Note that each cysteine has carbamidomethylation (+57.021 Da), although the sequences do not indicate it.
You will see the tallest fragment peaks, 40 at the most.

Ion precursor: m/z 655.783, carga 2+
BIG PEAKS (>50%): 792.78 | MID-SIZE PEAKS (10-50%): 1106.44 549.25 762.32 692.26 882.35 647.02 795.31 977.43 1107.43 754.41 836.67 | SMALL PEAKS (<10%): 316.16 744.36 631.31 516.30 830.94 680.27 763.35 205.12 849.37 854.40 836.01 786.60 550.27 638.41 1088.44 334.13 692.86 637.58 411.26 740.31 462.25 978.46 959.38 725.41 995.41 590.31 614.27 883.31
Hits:
  N[Deamidated]LSLSDMSQEW (very strong)
Modifications: deamidation on N1; Formula: C55H83N13O22S; Theoretical neutral mass: 1309.5496 Da; Intensity explained: 57%; Bonds covered: 8 of 10; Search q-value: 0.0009; Source protein: FRAS1-related extracellular matrix protein 2 (FREM2, Q5SZK8); Protein positions: 1033-1043; Organism: Homo sapiens; Neutral mass: 1309.551 Da
Explained peaks: y1 (205.12) | b3 (316.16) | y2 (334.13) | b4-18 (411.26) | y3 (462.25) | b5 (516.30) | y4 (549.25) | y4+i (550.27) | b6-17 (614.27) | b6 (631.31) | parent-18^2 (647.02) | y5 (680.27) | b7-18 (744.36) | b7 (762.32) | b7+i (763.35) | y6 (795.31) | b8 (849.37) | y7 (882.35) | y7+i (883.31) | b9-18 (959.38) | b9 (977.43) | y8 (995.41) | b10-18 (1088.44) | b10 (1106.44) | b10+i (1107.43)

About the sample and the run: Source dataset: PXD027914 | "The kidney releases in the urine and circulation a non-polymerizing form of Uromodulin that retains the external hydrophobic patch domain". Species of origin: Homo sapiens. Recorded for this sample: method: Orbitrap Fusion Lumos, chymotrypsin digest, CID. The peptides come from proteins digested with chymotrypsin. Which fragmentation method? CID. Low-resolution MS/MS; allow 0.5 m/z on fragment masses.